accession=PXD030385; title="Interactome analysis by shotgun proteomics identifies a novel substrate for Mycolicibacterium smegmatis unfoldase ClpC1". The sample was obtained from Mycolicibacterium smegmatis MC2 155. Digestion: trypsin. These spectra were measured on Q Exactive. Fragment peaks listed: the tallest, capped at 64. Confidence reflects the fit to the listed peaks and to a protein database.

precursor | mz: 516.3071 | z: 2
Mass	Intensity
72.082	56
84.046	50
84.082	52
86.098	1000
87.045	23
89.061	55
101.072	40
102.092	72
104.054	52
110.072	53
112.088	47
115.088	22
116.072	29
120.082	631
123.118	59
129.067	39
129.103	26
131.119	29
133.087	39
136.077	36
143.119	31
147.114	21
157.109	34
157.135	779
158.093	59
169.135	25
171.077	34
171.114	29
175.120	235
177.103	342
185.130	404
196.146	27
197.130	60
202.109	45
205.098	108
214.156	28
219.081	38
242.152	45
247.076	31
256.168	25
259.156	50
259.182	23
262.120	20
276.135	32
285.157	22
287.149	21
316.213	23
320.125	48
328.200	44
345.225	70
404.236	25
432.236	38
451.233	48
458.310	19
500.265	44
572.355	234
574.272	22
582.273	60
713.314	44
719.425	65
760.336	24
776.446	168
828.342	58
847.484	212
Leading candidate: ALAGFGGLGLR - 0.99
Monoisotopic mass: 1030.5924 Da
Matched intensity: 76%
Bond coverage: 7 of 10
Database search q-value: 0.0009
Source protein: Fatty-acid-CoA ligase FadD6 (fadD6, I7GER0)
Protein positions: 222-232
Observed mass: 1030.600 Da
Assigned peaks:
- 175.12: y1
- 345.23: y3
- 458.31: y4
- 572.36: y6
- 719.43: y7
- 776.45: y8
- 847.48: y9
- 185.13: b2
- 256.17: b3
- 157.11: y1-H2O
- 158.09: y1-NH3
- 328.20: y3-NH3
- 157.14: a2
- 101.07: int. AG-CO
- 129.07: int. AG
- 143.12: int. GL-CO
- 171.11: int. GL
- 177.10: int. GF-CO
- 205.10: int. GF
- 242.15: int. LAG
- 262.12: int. GFG
- 276.14: int. AGF
- 285.16: int. GGLG
- 86.10: imm L/I
- 112.09: imm R-NH3
- 120.08: imm F